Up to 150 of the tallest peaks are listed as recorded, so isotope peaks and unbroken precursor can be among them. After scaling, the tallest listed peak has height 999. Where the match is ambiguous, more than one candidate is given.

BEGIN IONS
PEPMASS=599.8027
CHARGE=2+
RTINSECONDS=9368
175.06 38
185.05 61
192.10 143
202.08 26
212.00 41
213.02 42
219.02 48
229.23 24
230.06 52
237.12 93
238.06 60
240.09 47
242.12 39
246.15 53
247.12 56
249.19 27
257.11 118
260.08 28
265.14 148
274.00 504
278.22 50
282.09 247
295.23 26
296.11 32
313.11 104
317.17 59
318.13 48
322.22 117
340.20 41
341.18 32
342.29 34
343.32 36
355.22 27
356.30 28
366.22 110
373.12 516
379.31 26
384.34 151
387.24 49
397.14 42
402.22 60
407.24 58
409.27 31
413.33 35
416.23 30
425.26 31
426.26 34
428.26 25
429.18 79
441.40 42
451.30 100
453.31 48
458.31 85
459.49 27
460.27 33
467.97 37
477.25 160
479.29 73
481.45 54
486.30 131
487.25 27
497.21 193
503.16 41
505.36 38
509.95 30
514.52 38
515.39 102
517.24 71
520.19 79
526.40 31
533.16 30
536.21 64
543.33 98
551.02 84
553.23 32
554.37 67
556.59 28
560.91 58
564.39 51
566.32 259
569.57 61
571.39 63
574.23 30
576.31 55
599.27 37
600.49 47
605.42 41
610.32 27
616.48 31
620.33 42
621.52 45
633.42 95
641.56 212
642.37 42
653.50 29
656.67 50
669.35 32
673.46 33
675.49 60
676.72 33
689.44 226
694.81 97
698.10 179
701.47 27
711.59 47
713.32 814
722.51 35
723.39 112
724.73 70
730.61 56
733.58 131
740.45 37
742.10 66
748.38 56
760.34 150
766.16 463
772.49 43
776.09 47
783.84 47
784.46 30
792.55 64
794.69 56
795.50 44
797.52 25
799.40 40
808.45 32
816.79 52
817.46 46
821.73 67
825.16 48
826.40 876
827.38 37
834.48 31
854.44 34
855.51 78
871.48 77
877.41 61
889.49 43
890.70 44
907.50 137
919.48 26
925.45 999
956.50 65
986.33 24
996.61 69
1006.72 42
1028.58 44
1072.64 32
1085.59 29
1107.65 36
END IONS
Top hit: LC(cam)VLFDEFR [0.99]
Mods: carbamidomethylation on C2; Calculated mass: 1197.5852 Da; Mass error: +4.7 ppm; Matched intensity: 40%; Backbone bonds with an ion: 8 of 8; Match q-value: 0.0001; Measured neutral mass: 1197.591 Da; Order taken from the database: none
Interpreted peaks:
| m/z | ion |
|---|---|
| 925.45 | y_7 |
| 826.40 | y_6 |
| 713.32 | y_5 |
| 373.12 | b_3 |
| 274.00 | b_2 |
| 566.32 | y_4 |
| 907.50 | y_7-18 |
| 486.30 | b_4 |
| 257.11 | b_2-17 |
| 322.22 | y_2 |
| 451.30 | y_3 |
| 543.33 | y_8^2+ |
| 633.42 | b_5 |
| 458.31 | a_4 |
| 877.41 | b_7 |
| 748.38 | b_6 |
| 246.15 | a_2 |
| 175.06 | y_1 |
| 827.38 | y_6 iso1 |
| 1085.59 | y_8 |
| 355.22 | b_3-18 |
| 487.25 | b_4 iso1 |

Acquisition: The biological material was derived from Leishmania donovani. Experimental condition: strain: HU3; material: promastigote cells; time: mid-logarithmic growth phase; medium: RPMI with 10% fetal bovine serum and hemin. Digestion of the proteins employed trypsin. The mass spectrometer used for acquisition was LTQ Orbitrap Velos. Fragments were measured at unit resolution, so match them within 0.5 m/z.